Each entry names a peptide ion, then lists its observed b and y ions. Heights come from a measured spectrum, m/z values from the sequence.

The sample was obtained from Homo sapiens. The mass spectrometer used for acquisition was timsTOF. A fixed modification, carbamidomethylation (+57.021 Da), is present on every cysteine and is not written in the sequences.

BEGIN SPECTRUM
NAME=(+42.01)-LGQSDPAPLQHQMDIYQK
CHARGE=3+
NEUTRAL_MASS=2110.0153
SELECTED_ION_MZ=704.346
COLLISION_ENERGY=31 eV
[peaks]
1400.699=9 y11
1190.562=14 y9
1062.504=10 y8
978.468=30 y17²⁺
949.957=37 y16²⁺
925.445=10 y7
885.928=9 y15²⁺
842.412=28 y14²⁺
808.384=24 b8
797.386=8 y6
784.898=100 y13²⁺
736.372=22 y12²⁺
723.346=9 b13²⁺
711.331=11 b7
700.853=20 y11²⁺
666.346=5 y5
640.294=12 b6
595.785=14 y9²⁺
551.319=11 y4
543.241=16 b5
531.755=19 y8²⁺
438.235=5 y3
428.214=7 b4
341.182=19 b3
213.123=24 b2
END SPECTRUM

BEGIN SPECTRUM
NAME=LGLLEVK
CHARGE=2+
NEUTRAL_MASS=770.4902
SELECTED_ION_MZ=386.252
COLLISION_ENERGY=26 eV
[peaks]
658.413=100 y6
601.392=44 y5
488.308=42 y4
375.224=31 y3
284.197=60 b3
246.181=48 y2
END SPECTRUM

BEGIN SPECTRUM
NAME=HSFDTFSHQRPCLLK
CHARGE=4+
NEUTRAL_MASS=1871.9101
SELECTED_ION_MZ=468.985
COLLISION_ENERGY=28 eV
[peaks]
1285.683=21 y10
1051.583=18 y8
959.401=20 b8
914.524=17 y7
786.465=29 y6
751.383=45 y12²⁺
750.826=38 b12²⁺
735.310=29 b6
693.869=41 y11²⁺
630.364=25 y5
622.284=43 b10²⁺
588.241=24 b5
569.811=100 y9²⁺
544.233=23 b9²⁺
533.312=32 y4
526.295=56 y8²⁺
487.194=60 b4
480.204=19 b8²⁺
457.766=39 y7²⁺
373.281=27 y3
225.098=21 b2
END SPECTRUM

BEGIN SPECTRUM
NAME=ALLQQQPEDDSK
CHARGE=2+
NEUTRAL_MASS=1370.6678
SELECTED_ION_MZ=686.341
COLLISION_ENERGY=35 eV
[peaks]
1187.554=22 y10
1074.470=31 y9
1023.511=30 b9
946.411=38 y8
818.353=36 y7
690.294=100 y6
682.388=33 b6
593.241=27 y5
554.330=18 b5
464.199=15 y4
426.271=16 b4
END SPECTRUM

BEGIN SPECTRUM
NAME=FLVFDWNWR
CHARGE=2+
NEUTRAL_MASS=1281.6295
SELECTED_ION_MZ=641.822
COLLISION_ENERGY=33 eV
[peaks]
1022.484=61 y7
923.416=100 y6
776.347=39 y5
661.320=49 y4
622.324=29 b5
361.198=34 y2
360.228=52 b3
261.160=62 b2
END SPECTRUM

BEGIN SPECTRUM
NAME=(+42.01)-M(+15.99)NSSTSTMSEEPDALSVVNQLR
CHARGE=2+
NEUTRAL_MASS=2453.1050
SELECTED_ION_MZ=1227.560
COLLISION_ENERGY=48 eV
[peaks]
1469.759=36 y13
1340.717=29 y12
1243.445=74 b11
1211.674=81 y11
985.360=100 b9
928.557=63 y8
815.473=68 y7
767.288=39 b7
728.441=56 y6
629.373=71 y5
579.208=42 b5
530.305=80 y4
391.128=88 b3
END SPECTRUM

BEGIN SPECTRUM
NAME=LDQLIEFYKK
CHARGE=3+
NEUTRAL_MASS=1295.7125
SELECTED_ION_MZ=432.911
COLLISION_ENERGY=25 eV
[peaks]
940.550=48 y7
827.466=94 y6
714.382=43 y5
592.322=58 y9²⁺
585.340=34 y4
583.345=48 b5
534.808=55 y8²⁺
470.779=98 y7²⁺
438.271=100 y3
357.177=100 b3
275.208=67 y2
229.118=74 b2
END SPECTRUM

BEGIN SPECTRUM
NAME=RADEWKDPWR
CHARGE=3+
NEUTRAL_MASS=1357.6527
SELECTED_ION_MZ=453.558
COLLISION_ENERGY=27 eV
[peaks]
1131.522=43 y8
786.389=24 b6
701.373=63 y5
658.294=85 b5
573.278=100 y4
472.215=78 b4
458.251=98 y3
451.212=78 b7²⁺
444.230=80 y6²⁺
361.198=32 y2
343.172=22 b3
END SPECTRUM

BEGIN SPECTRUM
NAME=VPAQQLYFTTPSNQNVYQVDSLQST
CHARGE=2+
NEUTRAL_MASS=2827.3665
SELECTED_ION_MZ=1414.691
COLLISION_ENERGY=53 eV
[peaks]
1679.787=43 y15
1447.722=54 b13
1381.659=72 y12
1149.594=71 b10
1048.546=60 b9
1040.490=36 y9
947.499=77 b8
877.426=71 y8
800.430=94 b7
749.368=68 y7
650.299=93 y6
637.367=67 b6
535.272=100 y5
448.240=56 y4
335.156=30 y3
END SPECTRUM

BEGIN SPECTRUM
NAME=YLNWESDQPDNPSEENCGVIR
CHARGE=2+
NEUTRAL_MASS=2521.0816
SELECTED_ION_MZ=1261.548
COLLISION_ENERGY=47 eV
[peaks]
1614.718=45 y14
1486.659=85 y13
1362.560=32 b11
1248.517=31 b10
1160.536=51 y10
1036.437=100 b8
976.452=52 y8
908.378=27 b7
847.409=29 y7
793.352=94 b6
718.366=82 y6
706.320=47 b5
387.271=52 y3
END SPECTRUM

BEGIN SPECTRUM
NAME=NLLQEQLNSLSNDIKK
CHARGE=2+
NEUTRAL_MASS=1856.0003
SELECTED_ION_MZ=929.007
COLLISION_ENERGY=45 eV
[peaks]
1516.797=64 y13
1388.738=47 y12
1018.553=51 y9
904.510=100 y8
503.319=47 y4
469.277=63 b4
341.218=61 b3
END SPECTRUM